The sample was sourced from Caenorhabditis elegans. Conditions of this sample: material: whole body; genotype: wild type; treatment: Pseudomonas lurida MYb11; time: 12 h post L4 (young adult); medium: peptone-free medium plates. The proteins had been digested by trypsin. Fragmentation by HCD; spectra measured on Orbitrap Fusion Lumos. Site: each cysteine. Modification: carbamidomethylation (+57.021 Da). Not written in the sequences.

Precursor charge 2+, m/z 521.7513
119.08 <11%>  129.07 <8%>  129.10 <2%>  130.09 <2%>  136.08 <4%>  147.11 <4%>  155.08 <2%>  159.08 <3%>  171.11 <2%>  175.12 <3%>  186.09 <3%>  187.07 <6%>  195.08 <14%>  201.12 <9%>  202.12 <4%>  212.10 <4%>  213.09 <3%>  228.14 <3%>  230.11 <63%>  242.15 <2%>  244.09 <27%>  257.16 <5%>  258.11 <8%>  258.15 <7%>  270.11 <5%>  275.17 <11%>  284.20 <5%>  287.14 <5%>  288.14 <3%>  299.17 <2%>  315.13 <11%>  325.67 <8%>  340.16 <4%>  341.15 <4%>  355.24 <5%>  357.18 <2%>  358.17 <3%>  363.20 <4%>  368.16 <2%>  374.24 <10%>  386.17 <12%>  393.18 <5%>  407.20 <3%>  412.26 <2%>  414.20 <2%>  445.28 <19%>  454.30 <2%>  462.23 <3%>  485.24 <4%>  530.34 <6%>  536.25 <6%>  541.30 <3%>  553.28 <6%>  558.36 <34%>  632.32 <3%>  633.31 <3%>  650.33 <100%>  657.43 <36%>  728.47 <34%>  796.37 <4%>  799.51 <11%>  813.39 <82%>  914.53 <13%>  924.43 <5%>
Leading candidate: TQYPW[+3.9949]TSR
Match confidence: strong
Chemical formula: C46H67N13O15
Calculated monoisotopic mass: 1041.4880 Da
Annotated peaks: [(136.08, "Imm-Y"), (175.12, "y1"), (202.12, "a2"), (212.10, "b2-H2O"), (213.09, "b2-NH3"), (230.11, "b2"), (288.14, "int. PW[+3.9949]"), (325.67, "y5++"), (363.20, "y3"), (393.18, "b3"), (407.20, "y6++"), (462.23, "y7-H2O++"), (536.25, "y4-NH3"), (553.28, "y4"), (632.32, "y5-H2O"), (650.33, "y5"), (796.37, "y6-NH3"), (813.39, "y6"), (924.43, "y7-NH3")]